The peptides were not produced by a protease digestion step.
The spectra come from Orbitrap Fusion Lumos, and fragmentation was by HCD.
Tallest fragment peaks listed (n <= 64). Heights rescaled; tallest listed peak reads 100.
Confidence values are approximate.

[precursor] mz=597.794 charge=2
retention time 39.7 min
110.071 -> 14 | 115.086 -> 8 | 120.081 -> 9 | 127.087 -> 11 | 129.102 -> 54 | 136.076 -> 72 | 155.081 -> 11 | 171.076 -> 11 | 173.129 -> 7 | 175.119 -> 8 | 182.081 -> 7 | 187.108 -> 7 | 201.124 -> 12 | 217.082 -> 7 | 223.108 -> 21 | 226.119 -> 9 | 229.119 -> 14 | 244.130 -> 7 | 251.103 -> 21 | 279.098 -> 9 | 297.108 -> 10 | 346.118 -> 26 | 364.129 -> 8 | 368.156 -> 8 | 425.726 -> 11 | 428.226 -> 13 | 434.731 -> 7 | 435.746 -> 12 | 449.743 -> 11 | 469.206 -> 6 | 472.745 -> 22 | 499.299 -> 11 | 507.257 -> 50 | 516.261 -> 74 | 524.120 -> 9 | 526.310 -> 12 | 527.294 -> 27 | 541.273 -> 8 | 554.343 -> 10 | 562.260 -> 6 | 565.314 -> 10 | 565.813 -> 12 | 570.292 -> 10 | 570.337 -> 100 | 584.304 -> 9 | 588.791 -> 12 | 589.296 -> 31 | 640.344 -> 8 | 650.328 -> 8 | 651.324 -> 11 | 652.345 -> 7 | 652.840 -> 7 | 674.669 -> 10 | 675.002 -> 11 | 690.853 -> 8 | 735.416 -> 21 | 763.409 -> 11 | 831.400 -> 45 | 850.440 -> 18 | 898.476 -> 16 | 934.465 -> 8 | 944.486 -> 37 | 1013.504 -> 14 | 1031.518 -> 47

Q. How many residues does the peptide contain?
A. The peptide has 9 residues.

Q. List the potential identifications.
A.
#1 YSISRKYDY (near certain, 99%)

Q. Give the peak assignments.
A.
immonium Y: 136.076
internal SI-28: 173.129
y1: 182.081
internal SI: 201.124
a2: 223.108
b2: 251.103
y2-18: 279.098
y2: 297.108
b7^2+: 449.743
y7^2+: 472.745
b8^2+: 507.257
y8^2+: 516.261
precursor-18^2+: 588.791
b6: 735.416
y6: 831.400
b7: 898.476
y7: 944.486
b8: 1013.504
y8: 1031.518

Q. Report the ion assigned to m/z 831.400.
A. m/z 831.400 corresponds to y6, i.e. the last 6 residues (SRKYDY), charge 1+.